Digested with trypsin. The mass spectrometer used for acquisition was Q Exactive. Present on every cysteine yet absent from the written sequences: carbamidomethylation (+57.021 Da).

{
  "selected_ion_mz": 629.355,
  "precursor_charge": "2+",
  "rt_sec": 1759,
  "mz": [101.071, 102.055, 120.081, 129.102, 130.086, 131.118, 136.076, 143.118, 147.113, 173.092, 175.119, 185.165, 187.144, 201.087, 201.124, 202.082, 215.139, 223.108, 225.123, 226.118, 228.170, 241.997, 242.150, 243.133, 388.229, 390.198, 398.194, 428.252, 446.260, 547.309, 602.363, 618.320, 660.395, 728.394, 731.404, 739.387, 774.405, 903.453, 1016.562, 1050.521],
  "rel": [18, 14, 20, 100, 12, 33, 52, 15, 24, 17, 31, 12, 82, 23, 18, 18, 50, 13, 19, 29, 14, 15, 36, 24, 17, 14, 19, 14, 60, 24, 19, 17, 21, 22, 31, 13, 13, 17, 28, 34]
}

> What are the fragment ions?
129.102 [y1-H2O], 446.260 [y4], 242.150 [b2], 1016.562 [y9], 147.113 [y1], 547.309 [y5], 660.395 [y6], 225.123 [b2-NH3], 101.071 [Imm-Q], 428.252 [y4-H2O], 102.055 [Imm-E], 130.086 [y1-NH3]

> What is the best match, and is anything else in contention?
* LQENILTPTTK	high

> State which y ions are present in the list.
y1, y4, y5, y6 and y9.

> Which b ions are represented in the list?
b2.